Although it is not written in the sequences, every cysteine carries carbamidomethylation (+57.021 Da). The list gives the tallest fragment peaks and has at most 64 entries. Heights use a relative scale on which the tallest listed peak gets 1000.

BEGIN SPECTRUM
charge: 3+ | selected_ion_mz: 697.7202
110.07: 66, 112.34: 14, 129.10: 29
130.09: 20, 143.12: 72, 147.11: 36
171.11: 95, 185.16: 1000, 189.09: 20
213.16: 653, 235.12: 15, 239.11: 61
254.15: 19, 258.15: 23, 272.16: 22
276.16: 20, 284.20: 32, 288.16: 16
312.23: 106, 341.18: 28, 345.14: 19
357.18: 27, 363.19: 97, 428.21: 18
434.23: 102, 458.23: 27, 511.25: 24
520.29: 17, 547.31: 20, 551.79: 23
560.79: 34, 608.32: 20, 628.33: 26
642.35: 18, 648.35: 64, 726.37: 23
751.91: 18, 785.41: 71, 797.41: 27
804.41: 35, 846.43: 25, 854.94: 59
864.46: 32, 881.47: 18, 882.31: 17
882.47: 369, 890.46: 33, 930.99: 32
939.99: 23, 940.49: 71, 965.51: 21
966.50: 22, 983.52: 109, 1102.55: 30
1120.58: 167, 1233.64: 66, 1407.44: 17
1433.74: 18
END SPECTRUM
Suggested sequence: VIVATSSSLIHTPHTLASEK (firm, 99%)
Share of listed intensity explained: 91%
Species: Neurospora crassa
Observed mass: 2090.139 Da
Order not shown by the fragments: V1-I2, S6-L9
Assignments: [(147.11, "y1"), (276.16, "y2"), (363.19, "y3"), (434.23, "y4"), (547.31, "y5"), (648.35, "y6"), (785.41, "y7"), (882.47, "y8"), (983.52, "y9"), (1120.58, "y10"), (560.79, "y10^2"), (1233.64, "y11"), (804.41, "y15^2"), (854.94, "y16^2"), (890.46, "y17^2"), (939.99, "y18^2"), (213.16, "b2"), (312.23, "b3"), (129.10, "y1-H2O"), (130.09, "y1-NH3"), (258.15, "y2-H2O"), (864.46, "y8-H2O"), (965.51, "y9-H2O"), (966.50, "y9-NH3"), (1102.55, "y10-H2O"), (551.79, "y10-H2O^2"), (608.32, "y11-H2O^2"), (751.91, "y14-H2O^2"), (846.43, "y16-NH3^2"), (881.47, "y17-H2O^2"), (930.99, "y18-H2O^2"), (185.16, "a2"), (143.12, "int. VA-CO"), (171.11, "int. VA"), (189.09, "int. TS"), (235.12, "int. PH"), (239.11, "int. HT"), (254.15, "int. VAT-H2O"), (272.16, "int. VAT"), (284.20, "int. IVA"), (520.29, "int. PHTLA"), (110.07, "H immonium")]

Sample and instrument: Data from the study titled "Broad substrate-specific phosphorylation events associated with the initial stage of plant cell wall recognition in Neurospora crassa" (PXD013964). Species sampled: Neurospora crassa. Proteins were cut into peptides with trypsin. Data were collected on Q Exactive.